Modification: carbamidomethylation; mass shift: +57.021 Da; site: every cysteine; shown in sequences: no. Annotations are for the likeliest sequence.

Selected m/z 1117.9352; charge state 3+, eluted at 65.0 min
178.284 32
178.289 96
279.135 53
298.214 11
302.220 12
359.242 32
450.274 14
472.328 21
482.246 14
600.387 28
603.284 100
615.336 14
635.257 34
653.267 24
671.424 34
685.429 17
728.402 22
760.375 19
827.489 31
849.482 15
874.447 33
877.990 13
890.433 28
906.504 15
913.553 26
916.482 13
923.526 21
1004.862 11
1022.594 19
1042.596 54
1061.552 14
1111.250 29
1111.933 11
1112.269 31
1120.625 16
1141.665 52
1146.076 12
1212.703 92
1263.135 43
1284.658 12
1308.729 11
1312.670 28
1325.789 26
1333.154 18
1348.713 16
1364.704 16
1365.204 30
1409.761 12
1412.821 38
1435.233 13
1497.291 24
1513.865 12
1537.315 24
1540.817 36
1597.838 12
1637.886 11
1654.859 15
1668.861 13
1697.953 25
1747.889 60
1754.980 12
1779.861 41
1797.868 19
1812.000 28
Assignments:
mz,ion
302.220,y_2 +IR[Methyl]
359.242,y_3 +G
472.328,y_4 +L
600.387,y_5 +Q
671.424,y_6 +A
913.553,y_8 +EL
1042.596,y_9 +E
1141.665,y_10 +V
1212.703,y_11 +A
1325.789,y_12 +I
1412.821,y_13 +S
1513.865,y_14 +T
1697.953,y_16 +PS
849.482,y_16++
1754.980,y_17 +G
877.990,y_17++
1812.000,y_18 +G
906.504,y_18++
923.526,b_9
1022.594,b_10 +V
1540.817,b_15
1597.838,b_16 +G
1654.859,b_17 +G
1284.658,b_26++
1497.291,b_30++
1061.552,b_22-H2O++
1111.933,precursor-H2O+++
1112.269,precursor-NH3+++
Putative peptide: AELDGKPVIVCSTGIGGPSTSIAVEELAQLGIR[Methyl]
Estimated probability: 0.85
Lower-ranked matches: another sequence or form (0.15)
Molecular formula: C145H247N39O49S | Monoisotopic mass: 3350.7756 Da | Explained intensity: 43% | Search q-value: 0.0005 | Source protein: Uridine phosphorylase (udp, P12758) | Protein's organism: Escherichia coli | Observed mass: 3350.784 Da

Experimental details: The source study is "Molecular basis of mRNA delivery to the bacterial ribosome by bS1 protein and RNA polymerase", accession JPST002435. The sample was sourced from Escherichia coli. The sample: fraction: peptide SEC fraction 6. Digested with trypsin. The mass spectrometer used was Orbitrap Fusion Lumos, with HCD as the fragmentation method.